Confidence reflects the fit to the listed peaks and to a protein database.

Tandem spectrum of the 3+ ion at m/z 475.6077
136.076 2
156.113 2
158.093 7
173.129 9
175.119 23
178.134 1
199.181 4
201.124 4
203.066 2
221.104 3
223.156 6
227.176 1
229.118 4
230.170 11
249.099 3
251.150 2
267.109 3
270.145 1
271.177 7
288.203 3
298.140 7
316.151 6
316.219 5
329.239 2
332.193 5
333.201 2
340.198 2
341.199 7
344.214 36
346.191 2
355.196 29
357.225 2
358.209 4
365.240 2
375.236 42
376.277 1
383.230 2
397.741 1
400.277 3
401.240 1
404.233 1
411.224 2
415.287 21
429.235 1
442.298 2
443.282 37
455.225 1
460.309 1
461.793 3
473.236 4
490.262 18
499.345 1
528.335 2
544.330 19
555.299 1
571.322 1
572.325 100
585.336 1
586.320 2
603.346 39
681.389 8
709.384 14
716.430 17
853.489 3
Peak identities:
175.12  y1 +R
288.20  y2 +L
375.24  y3 +S
490.26  y4 +D
603.35  y5 +I
716.43  y6 +I
853.49  y7 +H
344.21  b1 +[+229.1629]-N
443.28  b2 +V
572.33  b3 +E
709.38  b4 +H
355.20  b4++
158.09  y1-NH3
271.18  y2-NH3
357.23  y3-H2O
358.21  y3-NH3
473.24  y4-NH3
585.34  y5-H2O
586.32  y5-NH3
555.30  b3-NH3
346.19  b4-H2O++
316.22  a1
415.29  a2
544.33  a3
681.39  a4
173.13  int SL-CO
199.18  int II-CO
201.12  int SL
203.07  int DS
223.16  int HI-CO
227.18  int II
229.12  int VE
249.10  int EH-H2O
251.15  int HI
267.11  int EH
298.14  int IDS-H2O
316.15  int IDS
429.24  int IIDS
230.17  intact tag
Likeliest peptide: [+229.1629]-NVEHIIDSLR
Confidence in the match: secure
Molecular formula: C59[13C]4H106N17[15N]O19
Calculated monoisotopic mass: 1423.7986 Da
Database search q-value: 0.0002
Observed mass: 1423.801 Da
Order not shown by the fragments: none

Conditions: The sample derives from Rattus norvegicus. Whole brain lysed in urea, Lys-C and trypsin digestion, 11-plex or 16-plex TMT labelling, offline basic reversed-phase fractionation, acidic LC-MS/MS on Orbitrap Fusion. The sample: material: whole brain. Proteins were proteolysed with trypsin. How were the spectra acquired? On Orbitrap Fusion, using HCD.